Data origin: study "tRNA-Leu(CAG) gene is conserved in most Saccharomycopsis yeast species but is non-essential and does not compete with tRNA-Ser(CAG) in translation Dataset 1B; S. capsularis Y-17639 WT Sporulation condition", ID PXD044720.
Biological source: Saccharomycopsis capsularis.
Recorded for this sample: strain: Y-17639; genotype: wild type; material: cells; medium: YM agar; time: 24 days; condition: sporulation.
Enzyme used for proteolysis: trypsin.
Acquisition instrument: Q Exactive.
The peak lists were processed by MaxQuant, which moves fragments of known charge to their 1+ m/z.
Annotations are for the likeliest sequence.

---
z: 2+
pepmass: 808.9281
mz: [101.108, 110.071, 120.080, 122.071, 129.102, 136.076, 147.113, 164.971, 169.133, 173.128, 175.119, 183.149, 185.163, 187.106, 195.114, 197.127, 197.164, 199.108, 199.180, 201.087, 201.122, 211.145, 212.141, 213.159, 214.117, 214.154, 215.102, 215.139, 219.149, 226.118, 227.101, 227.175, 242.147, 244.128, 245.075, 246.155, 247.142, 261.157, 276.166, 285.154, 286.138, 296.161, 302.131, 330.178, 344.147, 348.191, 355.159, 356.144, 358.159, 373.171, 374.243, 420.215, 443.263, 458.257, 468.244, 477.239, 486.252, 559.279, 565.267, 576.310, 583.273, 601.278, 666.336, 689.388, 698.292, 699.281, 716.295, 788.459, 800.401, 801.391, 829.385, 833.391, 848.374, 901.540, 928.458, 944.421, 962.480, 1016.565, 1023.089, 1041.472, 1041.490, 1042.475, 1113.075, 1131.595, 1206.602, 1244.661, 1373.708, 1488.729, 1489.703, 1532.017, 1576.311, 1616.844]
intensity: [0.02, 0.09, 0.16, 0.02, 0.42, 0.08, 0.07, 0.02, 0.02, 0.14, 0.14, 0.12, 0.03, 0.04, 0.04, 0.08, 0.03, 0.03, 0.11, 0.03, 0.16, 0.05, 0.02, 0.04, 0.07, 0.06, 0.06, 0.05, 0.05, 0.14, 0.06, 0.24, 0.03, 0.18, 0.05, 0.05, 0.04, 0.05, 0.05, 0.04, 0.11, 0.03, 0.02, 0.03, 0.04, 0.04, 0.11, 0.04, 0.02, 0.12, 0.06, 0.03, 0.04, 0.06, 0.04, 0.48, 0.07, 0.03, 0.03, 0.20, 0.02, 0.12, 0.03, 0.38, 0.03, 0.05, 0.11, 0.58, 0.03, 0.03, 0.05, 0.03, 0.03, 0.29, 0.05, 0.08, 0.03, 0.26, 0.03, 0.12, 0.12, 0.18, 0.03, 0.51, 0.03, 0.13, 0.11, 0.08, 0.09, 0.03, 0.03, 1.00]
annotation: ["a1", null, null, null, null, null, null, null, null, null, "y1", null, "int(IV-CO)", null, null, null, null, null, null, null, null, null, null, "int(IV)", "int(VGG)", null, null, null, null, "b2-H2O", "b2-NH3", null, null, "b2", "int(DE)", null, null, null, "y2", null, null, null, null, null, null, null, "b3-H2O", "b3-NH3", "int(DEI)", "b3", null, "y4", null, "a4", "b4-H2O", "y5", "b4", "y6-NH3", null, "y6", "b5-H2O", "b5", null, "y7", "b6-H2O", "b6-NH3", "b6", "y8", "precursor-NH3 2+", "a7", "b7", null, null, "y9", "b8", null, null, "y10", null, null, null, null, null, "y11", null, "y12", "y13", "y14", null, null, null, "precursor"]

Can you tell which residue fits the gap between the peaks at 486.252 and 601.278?
The spacing comes out at 115.026. That corresponds to aspartate (D), residue mass 115.027.

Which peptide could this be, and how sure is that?
1. KDEIDDIVLVGGSTR (prob. 0.99)

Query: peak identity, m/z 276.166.
Ion: y2. m/z: 276.166. Corresponds to the last 2 residues (TR), charge 1+.

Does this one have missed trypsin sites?
1, namely after K1.

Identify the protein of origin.
Endoplasmic reticulum chaperone BIP (DASC09_044940, A0AAV5QRU0, Saccharomycopsis crataegensis), residues 367 to 381.